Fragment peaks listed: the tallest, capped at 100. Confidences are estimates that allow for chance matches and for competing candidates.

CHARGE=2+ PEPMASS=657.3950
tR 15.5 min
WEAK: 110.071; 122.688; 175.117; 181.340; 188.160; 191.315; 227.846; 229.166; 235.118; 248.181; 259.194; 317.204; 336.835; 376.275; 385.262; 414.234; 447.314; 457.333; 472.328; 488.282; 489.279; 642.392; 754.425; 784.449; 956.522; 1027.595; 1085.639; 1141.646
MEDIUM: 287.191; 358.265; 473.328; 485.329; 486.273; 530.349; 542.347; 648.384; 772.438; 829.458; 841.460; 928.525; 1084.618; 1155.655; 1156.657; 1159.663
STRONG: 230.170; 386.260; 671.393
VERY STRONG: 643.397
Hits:
1. [TMT6plex]-GVVGEP[Oxidation]GPK[TMT6plex] [90%]
Mods: a TMT 6/10/11-plex tag on the N-terminus, oxidation on P6 and a TMT 6/10/11-plex tag on K9 | Calculated monoisotopic mass: 1312.7756 Da
Fragment annotation: tag ion (230.170) | a1 (259.194) | b1 (287.191) | a2 (358.265) | y1 (376.275) | b2 (386.260) | a3 (457.333) | y2 (473.328) | b3 (485.329) | y3 (530.349) | b4 (542.347) | y4 (643.397) | precursor-H2O(2+) (648.384) | b5 (671.393) | y5-H2O (754.425) | y5 (772.438) | y6 (829.458) | b7 (841.460) | y7 (928.525) | y8 (1027.595)

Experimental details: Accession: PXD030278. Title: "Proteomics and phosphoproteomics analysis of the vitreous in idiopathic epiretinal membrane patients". Species sampled: Homo sapiens. Recorded for this sample: material: vitreous humor. For digestion, trypsin was used. Mass spectrometer Orbitrap Exploris 480, fragmentation HCD.